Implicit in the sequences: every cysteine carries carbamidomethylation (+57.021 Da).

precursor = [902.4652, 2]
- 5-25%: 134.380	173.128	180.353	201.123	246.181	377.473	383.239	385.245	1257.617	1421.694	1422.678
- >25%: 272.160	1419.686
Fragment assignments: a2 at 173.128; b2 at 201.123; y2 at 246.181; b3 at 272.160; y3 at 383.239; b4 at 385.245; y12 at 1419.686; b13 at 1421.694
Possible peptides:
1. SIAIYSDEDTRAVHVK (90%)
Mods: none
Intensity explained: 84%
Bonds covered: 5 of 15
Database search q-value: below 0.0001
Protein match: Acetyl-CoA/propionyl-CoA carboxylase, biotin carboxylation subunit (accC, A0A060HJZ9)

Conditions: Material from Nitrososphaera viennensis EN76 was analysed. Recorded for this sample: strain: EN76; material: cells; treatment: copper limitation (TETA chelator); time: 13 days; extract: TRIzol protein extract. Digestion of the proteins employed trypsin. Instrument: Q Exactive Plus. Processing: isotope clusters collapsed and converted to charge 1; other peaks left as measured.